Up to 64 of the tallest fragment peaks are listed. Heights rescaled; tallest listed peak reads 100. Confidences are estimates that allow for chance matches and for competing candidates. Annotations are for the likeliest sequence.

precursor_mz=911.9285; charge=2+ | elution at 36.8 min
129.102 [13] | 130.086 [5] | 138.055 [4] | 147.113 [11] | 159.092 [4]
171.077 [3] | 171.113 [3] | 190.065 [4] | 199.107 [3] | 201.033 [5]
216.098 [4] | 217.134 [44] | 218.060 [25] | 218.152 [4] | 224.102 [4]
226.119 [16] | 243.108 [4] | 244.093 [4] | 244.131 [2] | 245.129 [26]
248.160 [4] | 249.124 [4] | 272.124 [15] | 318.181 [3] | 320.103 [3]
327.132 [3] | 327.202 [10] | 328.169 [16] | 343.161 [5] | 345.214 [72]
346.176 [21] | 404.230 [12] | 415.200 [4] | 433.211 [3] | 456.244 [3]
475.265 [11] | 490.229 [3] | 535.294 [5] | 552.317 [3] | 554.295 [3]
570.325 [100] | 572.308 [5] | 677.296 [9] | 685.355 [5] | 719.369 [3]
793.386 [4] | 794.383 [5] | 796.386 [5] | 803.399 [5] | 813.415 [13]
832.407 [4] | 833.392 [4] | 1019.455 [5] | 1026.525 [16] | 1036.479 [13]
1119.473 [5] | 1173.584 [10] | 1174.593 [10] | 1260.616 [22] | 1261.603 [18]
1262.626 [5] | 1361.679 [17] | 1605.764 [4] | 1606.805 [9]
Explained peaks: y_1 (147.113), y_2 (248.160), y_3 (345.214), y_5 (570.325), y_6 (685.355), y_7 (813.415), y_9 (1026.525), y_10 (1173.584), y_11 (1260.616), y_12 (1361.679), y_14 (1605.764), y_14++ (803.399), b_2 (218.060), y_1-H2O (129.102), y_1-NH3 (130.086), y_3-H2O (327.202), y_4-NH3 (456.244), y_5-H2O (552.317), y_7-NH3 (796.386), y_14-H2O++ (794.383), a_2 (190.065), internal-PT-CO (171.113), internal-PT (199.107), internal-QD-CO (216.098), internal-PF-CO (217.134), internal-PQ (226.119), internal-QD (244.093), internal-PF (245.129), internal-FT (249.124), internal-VQD (343.161), internal-PFT (346.176), internal-PFTS (433.211), y_10 isotope (1174.593)
Sequence: GC[+57.0215]PFTSFNVQDPQPTK - high, 99%
PTMs: carbamidomethylation on C2; Chemical formula: C80H119N21O26S; Calculated mass: 1821.8356 Da; Mass error: +3.8 ppm; Intensity explained: 72%; Bonds covered: 11 of 15; Source protein: Prostaglandin G/H synthase 2 (Ptgs2, Q05769); Position in protein: 560-575; Protein's organism: Mus musculus; Neutral mass: 1821.842 Da; Order not shown by the fragments: G1-C2, P3-F4, N8-V9, P12-Q13

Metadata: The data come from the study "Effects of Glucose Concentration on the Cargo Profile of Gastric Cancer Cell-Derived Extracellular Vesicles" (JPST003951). Species of origin: Mus musculus. The proteins underwent trypsin digestion. Instrument | Q Exactive.